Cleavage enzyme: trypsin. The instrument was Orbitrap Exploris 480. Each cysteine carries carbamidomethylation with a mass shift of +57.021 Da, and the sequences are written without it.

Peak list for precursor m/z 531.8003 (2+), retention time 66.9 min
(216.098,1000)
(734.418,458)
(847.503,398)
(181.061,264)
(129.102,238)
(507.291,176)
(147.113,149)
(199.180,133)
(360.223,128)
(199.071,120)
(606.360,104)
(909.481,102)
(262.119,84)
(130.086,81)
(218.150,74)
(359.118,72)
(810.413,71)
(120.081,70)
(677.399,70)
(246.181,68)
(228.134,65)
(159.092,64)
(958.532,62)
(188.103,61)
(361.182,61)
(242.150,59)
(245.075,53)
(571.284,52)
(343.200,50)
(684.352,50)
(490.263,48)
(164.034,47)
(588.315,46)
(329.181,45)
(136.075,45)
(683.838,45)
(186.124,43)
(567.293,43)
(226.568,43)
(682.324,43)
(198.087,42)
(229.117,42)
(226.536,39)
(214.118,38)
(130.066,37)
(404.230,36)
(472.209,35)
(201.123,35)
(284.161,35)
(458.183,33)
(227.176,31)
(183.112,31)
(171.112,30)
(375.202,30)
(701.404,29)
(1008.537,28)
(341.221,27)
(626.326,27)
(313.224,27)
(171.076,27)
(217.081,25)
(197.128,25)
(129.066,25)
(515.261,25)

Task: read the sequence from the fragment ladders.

At charge 2+, a precursor m/z of 531.8003 gives a neutral mass of 1061.586 Da.

With water plus a proton (19.018) as the starting point, the y ladder from the C-terminus reads:
y1 147.113: +128.095 = K
y2 246.181: +99.068 = V
y3 360.223: +114.042 = N
y4 507.291: +147.068 = F
y5 606.360: +99.069 = V
y6 677.399: +71.039 = A
y7 734.418: +57.019 = G
y8 847.503: +113.085 = L/I
Last y ion to whole peptide (MH+): 215.09 = a gap, perhaps N + T, or Q + S

b-ion series, N-terminus onward, starting at 1.007 (a proton):
b2 216.098: +215.091 = a gap, perhaps N + T, or Q + S
b3 329.181: +113.083 = L/I

That gives (215.091 Da)LGAVFNVK; these steps do not settle the rest. Mass does not tell L from I, so L stands for either.

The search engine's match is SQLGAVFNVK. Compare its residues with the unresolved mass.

215.091 Da is SQ, whose residues add up to 215.091.
The peptide's calculated mass is 1061.587 Da.

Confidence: high
What each peak is:
m/z 120.08: imm(F)
m/z 129.07: int(GA)
m/z 129.10: y1-H2O
m/z 130.09: y1-NH3
m/z 147.11: y1
m/z 171.11: int(LG)
m/z 186.12: int(NV-CO)
m/z 188.10: a2
m/z 198.09: b2-H2O
m/z 199.07: b2-NH3
m/z 214.12: int(NV)
m/z 216.10: b2
m/z 228.13: int(GAV)
m/z 242.15: int(QL)
m/z 246.18: y2
m/z 262.12: int(FN)
m/z 329.18: b3
m/z 343.20: y3-NH3
m/z 360.22: y3
m/z 375.20: int(GAVF)
m/z 490.26: y4-NH3
m/z 507.29: y4
m/z 606.36: y5
m/z 677.40: y6
m/z 734.42: y7
m/z 847.50: y8
m/z 958.53: y9-NH3